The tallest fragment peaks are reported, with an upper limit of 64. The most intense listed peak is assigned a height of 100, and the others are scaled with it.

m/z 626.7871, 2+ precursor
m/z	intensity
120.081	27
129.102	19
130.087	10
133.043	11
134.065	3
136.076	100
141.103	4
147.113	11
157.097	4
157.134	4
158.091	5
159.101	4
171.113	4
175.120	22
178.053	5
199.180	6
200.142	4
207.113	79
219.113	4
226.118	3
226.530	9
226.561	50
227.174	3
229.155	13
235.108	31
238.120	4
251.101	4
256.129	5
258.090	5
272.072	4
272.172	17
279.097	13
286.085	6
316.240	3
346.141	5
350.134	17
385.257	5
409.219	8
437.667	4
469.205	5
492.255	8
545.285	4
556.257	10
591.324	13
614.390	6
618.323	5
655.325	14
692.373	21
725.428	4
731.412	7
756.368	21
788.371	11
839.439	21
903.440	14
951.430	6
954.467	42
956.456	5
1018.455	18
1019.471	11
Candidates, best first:
- AYDFTVM(+15.99)AYR, high, 99%
Calculated mass: 1251.5594 Da
Precursor mass error: +0.2 ppm
Intensity explained: 62%
Protein: Pyruvate synthase subunit PorA (porA, A0ABX5QS07)
Precursor neutral mass: 1251.560 Da
Cleavage: one end was not made by the enzyme
Ions assigned:
m/z 136.076: imm(Y)
m/z 207.113: a2
m/z 954.467: y8-CH4SO
m/z 235.108: b2
m/z 120.081: imm(F)
m/z 175.120: y1
m/z 756.368: y6
m/z 839.439: y7-CH4SO
m/z 692.373: y6-CH4SO
m/z 1018.455: y8
m/z 350.134: b3
m/z 655.325: y5
m/z 903.440: y7
m/z 279.097: internal YD
m/z 591.324: y5-CH4SO
m/z 556.257: y4
m/z 409.219: y3
m/z 492.255: y4-CH4SO
m/z 158.091: y1-NH3
m/z 251.101: internal YD-CO

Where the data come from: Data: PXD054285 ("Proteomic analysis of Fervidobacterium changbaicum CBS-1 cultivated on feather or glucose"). Organism of origin: Fervidobacterium changbaicum. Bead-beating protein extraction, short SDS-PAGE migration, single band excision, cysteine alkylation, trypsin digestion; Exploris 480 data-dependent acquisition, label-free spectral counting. Recorded for this sample: strain: CBS-1; genome: CP026721. Protease used: trypsin. Instrument for these spectra: Orbitrap Exploris 480.